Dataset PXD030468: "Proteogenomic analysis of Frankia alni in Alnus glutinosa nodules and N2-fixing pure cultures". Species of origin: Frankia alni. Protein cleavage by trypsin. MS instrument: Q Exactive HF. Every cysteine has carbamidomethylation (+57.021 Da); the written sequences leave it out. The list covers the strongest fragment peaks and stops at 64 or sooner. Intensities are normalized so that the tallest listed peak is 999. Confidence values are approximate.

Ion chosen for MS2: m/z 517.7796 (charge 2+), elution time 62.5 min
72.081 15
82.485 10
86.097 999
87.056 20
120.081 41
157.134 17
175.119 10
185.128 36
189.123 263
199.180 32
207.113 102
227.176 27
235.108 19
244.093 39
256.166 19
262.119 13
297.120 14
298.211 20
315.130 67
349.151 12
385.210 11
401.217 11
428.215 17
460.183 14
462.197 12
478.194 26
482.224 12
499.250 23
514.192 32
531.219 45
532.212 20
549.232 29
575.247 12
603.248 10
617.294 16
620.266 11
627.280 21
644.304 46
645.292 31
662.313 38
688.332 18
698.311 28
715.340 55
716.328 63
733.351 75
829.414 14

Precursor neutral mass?
Applying (m/z − 1.00728) × 2 yields 1033.545 Da.

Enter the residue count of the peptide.
The peptide has 10 residues.

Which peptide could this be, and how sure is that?
SFNEALALLG - 0.99

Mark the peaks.
86.097 = imm L/I; 87.056 = imm N; 120.081 = imm F; 157.134 = int. AL-28; 185.128 = int. AL; 189.123 = y2; 199.180 = int. LL-28; 207.113 = a2; 227.176 = int. LL; 235.108 = b2; 244.093 = int. NE; 256.166 = int. ALA; 262.119 = int. FN; 297.120 = int. NEA-18; 298.211 = int. LAL; 315.130 = int. NEA; 349.151 = b3; 385.210 = int. EALA; 428.215 = int. NEAL; 460.183 = b4-18; 462.197 = int. FNEA; 478.194 = b4; 531.219 = b5-18; 549.232 = b5; 644.304 = b6-18; 645.292 = b6-17; 662.313 = b6; 715.340 = b7-18; 716.328 = b7-17; 733.351 = b7; 829.414 = b8-17

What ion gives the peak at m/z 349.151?
m/z 349.151 is assigned as b3, that is, the first 3 residues (SFN), charge 1+.

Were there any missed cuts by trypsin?
It has none.